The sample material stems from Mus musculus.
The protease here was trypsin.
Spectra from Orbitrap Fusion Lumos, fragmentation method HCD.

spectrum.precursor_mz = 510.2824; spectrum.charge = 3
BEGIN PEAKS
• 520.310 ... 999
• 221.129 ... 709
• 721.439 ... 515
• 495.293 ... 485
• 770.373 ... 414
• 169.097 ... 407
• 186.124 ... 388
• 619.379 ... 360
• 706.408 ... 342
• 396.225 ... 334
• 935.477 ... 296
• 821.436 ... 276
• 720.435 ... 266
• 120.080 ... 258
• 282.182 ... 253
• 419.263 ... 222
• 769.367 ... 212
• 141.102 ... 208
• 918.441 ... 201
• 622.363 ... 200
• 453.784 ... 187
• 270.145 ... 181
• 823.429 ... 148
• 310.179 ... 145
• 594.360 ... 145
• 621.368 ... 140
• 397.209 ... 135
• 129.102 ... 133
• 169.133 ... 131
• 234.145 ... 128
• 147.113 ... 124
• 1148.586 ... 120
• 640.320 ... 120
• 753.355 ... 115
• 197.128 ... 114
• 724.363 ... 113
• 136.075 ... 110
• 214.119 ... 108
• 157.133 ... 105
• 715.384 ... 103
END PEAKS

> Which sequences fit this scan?
VPAINVNDSVTK(cam)SK
Estimated probability: 90%

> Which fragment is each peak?
  129.102 y1-H2O
  141.102 internal-PA-CO
  147.113 y1
  169.097 internal-PA
  169.133 a2
  186.124 internal-NV-CO
  197.128 b2
  214.119 internal-NV
  234.145 y2
  282.182 internal-PAI
  396.225 internal-PAIN
  419.263 y3
  495.293 b5
  520.310 y4
  594.360 b6
  619.379 y5
  706.408 y6
  715.384 y13(2+)
  821.436 y7
  823.429 b8
  935.477 y8
  1148.586 y10

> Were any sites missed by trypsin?
No missed cleavages.